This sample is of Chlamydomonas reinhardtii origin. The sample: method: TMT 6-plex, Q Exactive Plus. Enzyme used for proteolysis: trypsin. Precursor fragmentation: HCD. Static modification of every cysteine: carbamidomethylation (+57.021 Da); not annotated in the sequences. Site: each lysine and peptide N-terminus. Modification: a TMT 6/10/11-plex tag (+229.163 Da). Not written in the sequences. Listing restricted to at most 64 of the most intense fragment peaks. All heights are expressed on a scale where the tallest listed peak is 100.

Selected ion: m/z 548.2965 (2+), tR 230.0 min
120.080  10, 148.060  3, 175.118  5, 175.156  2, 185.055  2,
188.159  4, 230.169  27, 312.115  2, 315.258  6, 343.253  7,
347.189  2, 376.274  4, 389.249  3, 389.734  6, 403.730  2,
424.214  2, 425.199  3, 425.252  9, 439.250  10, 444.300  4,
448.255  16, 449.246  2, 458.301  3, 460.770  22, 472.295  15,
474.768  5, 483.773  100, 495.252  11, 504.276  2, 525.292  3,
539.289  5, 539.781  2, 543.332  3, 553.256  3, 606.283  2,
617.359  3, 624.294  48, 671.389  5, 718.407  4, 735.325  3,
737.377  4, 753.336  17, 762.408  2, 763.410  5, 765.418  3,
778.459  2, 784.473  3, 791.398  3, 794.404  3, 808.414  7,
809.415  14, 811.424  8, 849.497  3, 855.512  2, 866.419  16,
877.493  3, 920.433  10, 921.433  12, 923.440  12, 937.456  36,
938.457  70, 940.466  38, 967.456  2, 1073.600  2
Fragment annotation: 230.169 (cleaved tag), 312.115 (y_3), 315.258 (a_1), 343.253 (b_1), 425.199 (y_4), 444.300 (a_2), 472.295 (b_2), 539.289 (precursor-H2O++), 539.781 (precursor-NH3++), 543.332 (b_3), 553.256 (y_5), 606.283 (y_6-H2O), 624.294 (y_6), 671.389 (b_4), 735.325 (y_7-H2O), 753.336 (y_7), 784.473 (b_5), 855.512 (b_6)
Call: LEAQLAAE and a sodium ion in place of a proton (+21.982 Da), position not fixed by the fragments
Assignment confidence: very likely, 90%
Alternative assignments: none
Taxon: Chlamydomonas reinhardtii